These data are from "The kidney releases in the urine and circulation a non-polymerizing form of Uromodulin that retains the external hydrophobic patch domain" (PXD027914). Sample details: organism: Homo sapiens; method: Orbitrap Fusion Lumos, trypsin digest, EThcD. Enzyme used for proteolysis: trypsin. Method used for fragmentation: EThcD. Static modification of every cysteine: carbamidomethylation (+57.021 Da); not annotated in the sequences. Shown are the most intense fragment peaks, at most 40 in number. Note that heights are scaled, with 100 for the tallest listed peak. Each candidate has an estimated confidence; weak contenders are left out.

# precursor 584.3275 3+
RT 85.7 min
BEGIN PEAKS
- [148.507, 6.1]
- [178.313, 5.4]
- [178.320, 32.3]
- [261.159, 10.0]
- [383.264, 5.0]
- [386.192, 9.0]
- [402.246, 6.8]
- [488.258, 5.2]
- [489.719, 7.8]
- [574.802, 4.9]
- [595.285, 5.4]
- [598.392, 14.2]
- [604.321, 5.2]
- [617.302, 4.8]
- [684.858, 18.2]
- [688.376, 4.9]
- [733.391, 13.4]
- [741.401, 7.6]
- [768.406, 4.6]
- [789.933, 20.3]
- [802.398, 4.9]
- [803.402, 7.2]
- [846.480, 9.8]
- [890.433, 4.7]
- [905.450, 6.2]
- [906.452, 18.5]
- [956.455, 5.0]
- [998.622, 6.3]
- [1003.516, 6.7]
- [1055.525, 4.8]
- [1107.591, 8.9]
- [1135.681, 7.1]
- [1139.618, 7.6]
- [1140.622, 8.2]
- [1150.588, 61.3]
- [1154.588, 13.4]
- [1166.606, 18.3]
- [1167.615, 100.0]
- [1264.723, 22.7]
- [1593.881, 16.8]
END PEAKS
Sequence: VGLLPTVVTTHEDITR
Confidence: secure
Modifications: none | Error: -1.0 ppm | Matched intensity: 31% | Bonds covered: 10 of 15 | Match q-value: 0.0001 | Measured neutral mass: 1749.961 Da
Peak identities: 684.86: y(12)^2+; 741.40: y(13)^2+ +L; 488.26: z(4); 617.30: z(5) +E; 956.46: z(8) +TTH; 1055.53: z(9) +V; 1154.59: z(10) +V; 733.39: z(13)^2+ +LPT; 789.93: z(14)^2+ +L; 383.26: b(4); 598.39: c(6); 998.62: c(10); 1135.68: c(11) +H; 1264.72: c(12) +E; 1593.88: c(15) +DIT